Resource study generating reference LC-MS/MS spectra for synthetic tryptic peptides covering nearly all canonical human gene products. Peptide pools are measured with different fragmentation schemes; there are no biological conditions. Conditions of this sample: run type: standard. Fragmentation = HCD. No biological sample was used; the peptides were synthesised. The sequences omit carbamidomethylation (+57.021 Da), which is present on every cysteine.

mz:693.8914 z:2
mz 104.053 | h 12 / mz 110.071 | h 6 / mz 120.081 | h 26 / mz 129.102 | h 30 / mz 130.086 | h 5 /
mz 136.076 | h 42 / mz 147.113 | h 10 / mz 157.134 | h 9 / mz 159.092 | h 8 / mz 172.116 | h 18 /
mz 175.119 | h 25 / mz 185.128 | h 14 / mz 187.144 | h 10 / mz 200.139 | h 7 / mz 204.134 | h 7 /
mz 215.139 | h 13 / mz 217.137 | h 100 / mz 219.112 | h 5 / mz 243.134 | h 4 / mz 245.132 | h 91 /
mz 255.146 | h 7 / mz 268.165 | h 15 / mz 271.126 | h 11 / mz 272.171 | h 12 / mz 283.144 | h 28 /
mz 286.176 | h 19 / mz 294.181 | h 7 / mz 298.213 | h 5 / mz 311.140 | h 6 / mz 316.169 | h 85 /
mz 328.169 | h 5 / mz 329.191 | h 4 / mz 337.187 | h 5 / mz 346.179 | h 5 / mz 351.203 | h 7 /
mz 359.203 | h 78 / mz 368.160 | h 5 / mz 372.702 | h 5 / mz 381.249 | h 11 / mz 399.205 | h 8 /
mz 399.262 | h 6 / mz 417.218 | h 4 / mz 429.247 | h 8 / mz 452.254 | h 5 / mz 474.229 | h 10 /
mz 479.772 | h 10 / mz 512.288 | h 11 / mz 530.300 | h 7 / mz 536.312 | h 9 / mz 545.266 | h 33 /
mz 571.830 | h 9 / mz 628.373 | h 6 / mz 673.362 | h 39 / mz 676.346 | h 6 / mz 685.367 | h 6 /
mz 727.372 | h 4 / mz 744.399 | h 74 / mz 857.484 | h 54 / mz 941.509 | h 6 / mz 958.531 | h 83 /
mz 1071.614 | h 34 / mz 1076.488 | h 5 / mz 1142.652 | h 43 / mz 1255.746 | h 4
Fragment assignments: 175.119 y1, 272.171 y2, 359.203 y3, 474.229 y4, 545.266 y5, 673.362 y6, 337.187 y6(2+), 744.399 y7, 372.702 y7(2+), 857.484 y8, 958.531 y9, 479.772 y9(2+), 1071.614 y10, 536.312 y10(2+), 1142.652 y11, 571.830 y11(2+), 1255.746 y12, 628.373 y12(2+), 245.132 b2, 316.169 b3, 530.300 b5, 255.146 y2-17, 727.372 y7-17, 941.509 y9-17, 512.288 b5-18, 217.137 a2, 157.134 internal LA-28, 185.128 internal LA, 187.144 internal LT-28, 200.139 internal AK, 215.139 internal LT, 268.165 internal ALT-18, 286.176 internal ALT, 298.213 internal LAL, 399.262 internal LALT, 104.053 imm M
Candidate: MLALTLAKADSPR
Confidence: 99%
Chemical formula: C60H107N17O18S
Theoretical neutral mass: 1385.7701 Da
Matched intensity: 77%
Bond coverage: 12 of 12
Neutral mass: 1385.768 Da
Residues the ladder does not order: none